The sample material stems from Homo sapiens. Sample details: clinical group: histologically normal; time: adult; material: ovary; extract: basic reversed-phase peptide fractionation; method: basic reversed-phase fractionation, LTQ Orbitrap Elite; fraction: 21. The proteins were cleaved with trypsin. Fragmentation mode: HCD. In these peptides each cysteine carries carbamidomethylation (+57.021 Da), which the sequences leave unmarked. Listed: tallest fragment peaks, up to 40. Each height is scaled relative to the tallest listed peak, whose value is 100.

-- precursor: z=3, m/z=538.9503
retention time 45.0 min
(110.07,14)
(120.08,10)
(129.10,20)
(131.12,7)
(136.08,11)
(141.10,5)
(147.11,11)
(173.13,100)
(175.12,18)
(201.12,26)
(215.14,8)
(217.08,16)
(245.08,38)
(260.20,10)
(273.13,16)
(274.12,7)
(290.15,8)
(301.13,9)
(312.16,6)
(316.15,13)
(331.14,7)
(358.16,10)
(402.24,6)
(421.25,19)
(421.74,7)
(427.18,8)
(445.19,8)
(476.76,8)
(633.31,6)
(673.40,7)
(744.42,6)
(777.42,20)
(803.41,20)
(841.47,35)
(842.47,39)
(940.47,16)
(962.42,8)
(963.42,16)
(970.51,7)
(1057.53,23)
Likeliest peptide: SLDEISQ(deam)PAQELKR
Match confidence: 0.80
Lower-ranked matches: SLDEISQPAQ(deam)ELKR - 0.10; SLDEISQPAQELKR selected as M+1 - 0.05
Taxon: Homo sapiens
Neutral mass: 1613.829 Da
Fragment ions, assuming the first: {"175.12": "y1", "673.40": "y5", "421.25": "y7^2", "201.12": "b2", "316.15": "b3", "445.19": "b4", "476.76": "y8-18^2", "427.18": "b4-18", "173.13": "a2", "358.16": "int LDE"}